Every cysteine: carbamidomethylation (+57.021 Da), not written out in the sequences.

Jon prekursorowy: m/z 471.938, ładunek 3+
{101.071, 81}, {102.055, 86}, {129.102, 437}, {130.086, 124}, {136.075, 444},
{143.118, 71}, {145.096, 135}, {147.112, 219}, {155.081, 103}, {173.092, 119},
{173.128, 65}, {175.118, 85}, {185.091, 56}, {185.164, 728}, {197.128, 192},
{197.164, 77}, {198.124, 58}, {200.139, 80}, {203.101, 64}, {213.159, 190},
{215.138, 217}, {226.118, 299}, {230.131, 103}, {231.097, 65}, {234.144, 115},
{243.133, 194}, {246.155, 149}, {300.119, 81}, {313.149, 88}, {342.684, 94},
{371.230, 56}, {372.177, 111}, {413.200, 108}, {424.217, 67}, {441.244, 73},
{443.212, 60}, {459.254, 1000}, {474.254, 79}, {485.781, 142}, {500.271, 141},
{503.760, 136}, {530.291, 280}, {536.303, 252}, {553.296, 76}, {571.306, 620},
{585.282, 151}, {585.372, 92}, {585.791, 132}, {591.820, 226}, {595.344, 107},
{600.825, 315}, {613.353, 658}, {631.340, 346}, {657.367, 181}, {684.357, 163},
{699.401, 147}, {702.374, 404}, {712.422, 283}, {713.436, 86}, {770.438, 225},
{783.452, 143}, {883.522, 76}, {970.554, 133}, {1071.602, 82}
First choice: KLEELVATAPQSK
How sure: 99%
Theoretical neutral mass: 1412.7875 Da | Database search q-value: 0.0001 | From protein: Ribosomal protein/NADH dehydrogenase domain-containing protein (AXG93_2167s1050, A0A176W6M3) | Protein positions: 85-97 | Organism: Marchantia polymorpha | Neutral mass: 1412.792 Da
Labelled peaks:
{101.071, 81} [imm. Q], {102.055, 86} [imm. E], {129.102, 437} [y1-H2O], {130.086, 124} [y1-NH3], {136.075, 444} [unassigned],
{143.118, 71} [unassigned], {145.096, 135} [unassigned], {147.112, 219} [y1], {155.081, 103} [unassigned], {173.092, 119} [y3-NH3++],
{173.128, 65} [unassigned], {175.118, 85} [unassigned], {185.091, 56} [unassigned], {185.164, 728} [unassigned], {197.128, 192} [unassigned],
{197.164, 77} [unassigned], {198.124, 58} [unassigned], {200.139, 80} [unassigned], {203.101, 64} [unassigned], {213.159, 190} [unassigned],
{215.138, 217} [unassigned], {226.118, 299} [unassigned], {230.131, 103} [y4++], {231.097, 65} [unassigned], {234.144, 115} [y2],
{243.133, 194} [unassigned], {246.155, 149} [unassigned], {300.119, 81} [unassigned], {313.149, 88} [internal PQS], {342.684, 94} [y7-H2O++],
{371.230, 56} [b3], {372.177, 111} [internal LEE], {413.200, 108} [unassigned], {424.217, 67} [unassigned], {441.244, 73} [y4-H2O],
{443.212, 60} [unassigned], {459.254, 1000} [y4], {474.254, 79} [unassigned], {485.781, 142} [unassigned], {500.271, 141} [b4],
{503.760, 136} [unassigned], {530.291, 280} [y5], {536.303, 252} [unassigned], {553.296, 76} [unassigned], {571.306, 620} [unassigned],
{585.282, 151} [unassigned], {585.372, 92} [unassigned], {585.791, 132} [unassigned], {591.820, 226} [unassigned], {595.344, 107} [b5-H2O],
{600.825, 315} [unassigned], {613.353, 658} [b5], {631.340, 346} [y6], {657.367, 181} [unassigned], {684.357, 163} [unassigned],
{699.401, 147} [unassigned], {702.374, 404} [y7], {712.422, 283} [b6], {713.436, 86} [unassigned], {770.438, 225} [unassigned],
{783.452, 143} [b7], {883.522, 76} [unassigned], {970.554, 133} [unassigned], {1071.602, 82} [unassigned]

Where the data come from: In terms of species, the sample is from Marchantia polymorpha. Experimental condition: run type: fraction series; material: thallus with rhizoids; pooled conditions: Tak-1, Tak-2, Mpfer-1, Mpmri-1; extract: strong cation exchange fractionation; fraction: SCX fraction 7. Protease for the digest: trypsin. These are HCD spectra acquired on Q Exactive Plus.